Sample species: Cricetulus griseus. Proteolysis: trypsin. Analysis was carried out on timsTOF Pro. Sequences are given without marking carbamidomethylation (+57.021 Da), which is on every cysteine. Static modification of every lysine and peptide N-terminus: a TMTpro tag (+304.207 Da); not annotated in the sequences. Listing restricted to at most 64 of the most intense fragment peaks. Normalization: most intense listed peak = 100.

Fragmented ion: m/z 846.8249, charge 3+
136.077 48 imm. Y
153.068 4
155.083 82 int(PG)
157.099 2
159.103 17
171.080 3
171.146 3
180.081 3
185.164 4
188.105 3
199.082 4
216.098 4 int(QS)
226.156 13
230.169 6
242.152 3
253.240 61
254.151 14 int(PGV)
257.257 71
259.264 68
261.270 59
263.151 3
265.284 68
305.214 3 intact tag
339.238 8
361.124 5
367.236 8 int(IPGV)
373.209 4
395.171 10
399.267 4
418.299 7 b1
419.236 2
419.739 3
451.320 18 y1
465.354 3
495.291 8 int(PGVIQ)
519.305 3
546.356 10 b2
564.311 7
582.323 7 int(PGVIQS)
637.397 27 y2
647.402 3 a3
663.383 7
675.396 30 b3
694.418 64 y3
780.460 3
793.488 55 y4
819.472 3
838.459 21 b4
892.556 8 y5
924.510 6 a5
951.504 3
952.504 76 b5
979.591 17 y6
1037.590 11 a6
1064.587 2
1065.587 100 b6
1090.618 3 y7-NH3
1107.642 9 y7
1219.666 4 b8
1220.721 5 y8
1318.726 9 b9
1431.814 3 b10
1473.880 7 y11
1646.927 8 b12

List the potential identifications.
LQEYNIPGVIQSVVGWK, probability 0.99

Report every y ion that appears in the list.
y1, y2, y3, y4, y5, y6, y7, y8 and y11.

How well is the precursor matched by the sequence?
Theory gives m/z 846.8240; the error is then +1.0 ppm.